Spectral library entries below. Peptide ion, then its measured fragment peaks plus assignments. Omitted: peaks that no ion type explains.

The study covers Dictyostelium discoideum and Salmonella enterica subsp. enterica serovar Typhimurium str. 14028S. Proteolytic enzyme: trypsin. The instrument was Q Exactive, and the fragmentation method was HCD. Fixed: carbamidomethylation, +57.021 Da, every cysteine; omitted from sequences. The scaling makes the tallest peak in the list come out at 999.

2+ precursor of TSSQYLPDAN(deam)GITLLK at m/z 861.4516
[101.071,77] Imm-Q
[129.102,43] y1-H2O
[136.075,70] Imm-Y
[147.112,26] y1
[161.092,45] a2
[189.086,116] b2
[198.087,26] internal SQ-H2O
[215.139,40] internal IT
[216.097,154] internal SQ
[260.196,52] y2
[292.128,46] internal QY
[303.130,24] internal SSQ
[361.149,39] internal SQY-H2O
[379.160,105] internal SQY
[386.166,80] b4-H2O
[404.178,84] b4
[466.188,45] internal SSQY
[474.326,87] y4
[489.231,50] internal YLPD
[549.227,67] b5-H2O
[567.241,102] b5
[644.429,198] y6
[662.308,44] b6-H2O
[680.328,122] b6
[759.456,114] y7
[830.497,184] y8
[1024.548,70] y10-H2O
[1042.574,999] y10
[1155.663,165] y11
[1318.719,87] y12
Reliability: firm, 99%

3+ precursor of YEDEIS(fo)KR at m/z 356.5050
[102.055,114] Imm-E
[136.075,999] Imm-Y
[175.119,186] y1
[217.081,93] internal ED-CO
[227.066,82] internal ED-H2O
[245.076,99] internal ED
[265.118,69] a2
[266.166,52] y4++
[303.213,400] y2
[330.686,40] y5++
[388.200,108] y6++
[418.240,221] y3
[443.715,297] y7-H2O++
[452.721,45] y7++
[531.324,94] y4
[660.365,42] y5
Reliability: good, 90%

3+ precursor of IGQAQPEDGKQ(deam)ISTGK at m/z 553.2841
[101.071,223] Imm-Q
[129.102,186] y1-H2O
[143.117,74] a2
[147.112,94] y1
[171.113,163] b2
[186.087,313] internal GQ
[200.102,235] internal QA
[204.134,93] y2
[257.124,182] internal GQA
[299.170,115] b3
[392.213,112] y4
[410.230,107] y8++
[505.295,83] y5
[571.786,105] y11-H2O++
[580.792,999] y11++
[634.338,82] y6
[635.820,189] y12-H2O++
[636.311,327] y12-NH3++
[680.345,136] y13++
[735.854,107] y14-NH3++
[772.880,313] y15++
[1160.580,545] y11
Reliability: firm, 99%